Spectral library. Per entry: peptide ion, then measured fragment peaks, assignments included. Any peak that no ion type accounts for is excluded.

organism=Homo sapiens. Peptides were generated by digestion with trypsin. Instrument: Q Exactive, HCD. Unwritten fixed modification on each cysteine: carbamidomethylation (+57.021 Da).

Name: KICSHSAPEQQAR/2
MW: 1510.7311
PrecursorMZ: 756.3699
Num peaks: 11
110.072 43 H immonium
175.119 100 y1+
626.314 12 b5+
635.777 24 y11++
728.367 77 y6+
747.368 55 precursor-H2O++
799.399 29 y7+
886.441 63 y8+
1023.479 27 y9+
1110.513 16 y10+
1270.563 14 y11+
Reliability: confident, 99%

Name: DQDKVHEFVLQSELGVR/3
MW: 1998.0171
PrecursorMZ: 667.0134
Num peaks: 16
158.092 21 y1-NH3+
175.119 81 y1+
227.066 18 b2-NH3+
235.107 40 b4-H2O++
244.092 34 b2+
331.207 31 y3+
385.711 20 y7-H2O++
426.695 57 b7++
444.293 42 y4+
500.228 39 b8++
660.366 100 y6+
788.426 77 y7+
852.388 21 b7+
901.510 77 y8+
1000.577 17 y9+
1098.526 17 b9+
Reliability: confident, 99%

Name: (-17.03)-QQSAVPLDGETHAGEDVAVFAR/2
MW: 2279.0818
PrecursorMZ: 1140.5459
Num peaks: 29
159.076 4 int(SA)
175.118 29 y1+
211.144 7 int(PL)
240.098 9 b2+
299.133 4 a3+
309.119 44 b3-H2O+
326.171 7 int(PLD)
327.131 50 b3+
370.172 17 a4+
380.157 75 b4-H2O+
393.223 7 y3+
398.167 82 b4+
469.242 4 a5+
497.240 9 b5+
512.233 7 int(PLDGE)
563.326 8 y5+
662.396 35 y6+
729.852 10 y14++
787.358 6 y15++
883.431 8 y17-H2O++
892.435 53 y17++
963.480 38 y9+
1034.534 32 y10+
1171.590 30 y11+
1272.645 21 y12+
1458.717 34 y14+
1573.715 7 y15+
1766.843 8 y17-NH3+
1783.860 100 y17+
Reliability: confident, 99%

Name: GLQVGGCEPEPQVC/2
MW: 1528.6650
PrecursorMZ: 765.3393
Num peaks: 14
133.043 24 C(cam) immonium
143.118 22 a2+
171.113 26 b2+
179.048 100 y1+
278.116 48 y2+
299.171 45 b3+
325.187 37 int(PQV)
398.239 6 b4+
452.214 13 int(PEPQ)
486.200 13 y4-NH3+
503.229 50 y4+
551.284 8 int(PEPQV)
729.316 10 y6+
1027.451 7 b10+
Reliability: confident, 99%